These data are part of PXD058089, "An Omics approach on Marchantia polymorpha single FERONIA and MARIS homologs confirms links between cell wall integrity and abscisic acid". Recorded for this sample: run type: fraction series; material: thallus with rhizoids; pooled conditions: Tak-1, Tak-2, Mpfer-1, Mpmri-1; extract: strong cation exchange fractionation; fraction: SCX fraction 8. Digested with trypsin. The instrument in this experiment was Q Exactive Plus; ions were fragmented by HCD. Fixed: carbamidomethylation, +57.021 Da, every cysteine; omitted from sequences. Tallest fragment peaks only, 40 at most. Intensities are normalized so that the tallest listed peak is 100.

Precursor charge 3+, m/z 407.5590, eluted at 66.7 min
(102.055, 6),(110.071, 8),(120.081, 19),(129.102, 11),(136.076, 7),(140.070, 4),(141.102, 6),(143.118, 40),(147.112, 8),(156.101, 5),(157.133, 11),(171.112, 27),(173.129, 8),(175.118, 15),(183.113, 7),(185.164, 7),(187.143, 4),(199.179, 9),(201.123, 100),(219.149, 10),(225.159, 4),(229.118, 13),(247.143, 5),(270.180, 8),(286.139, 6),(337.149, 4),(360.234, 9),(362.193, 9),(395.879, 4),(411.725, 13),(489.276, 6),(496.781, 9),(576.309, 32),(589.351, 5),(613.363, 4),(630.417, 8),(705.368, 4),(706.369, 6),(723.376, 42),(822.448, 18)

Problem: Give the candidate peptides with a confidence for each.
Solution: DLGIVFSEGKR (confident)

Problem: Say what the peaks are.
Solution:
102.055  immonium E
120.081  immonium F
143.118  internal-LG-CO
171.112  internal-LG
175.118  y1
201.123  a2
219.149  internal-VF-CO
229.118  b2
247.143  internal-VF
270.180  internal-GIV
286.139  b3
360.234  y3
362.193  y6++
411.725  y7++
489.276  y4
496.781  y9++
576.309  y5
705.368  y6-H2O
723.376  y6
822.448  y7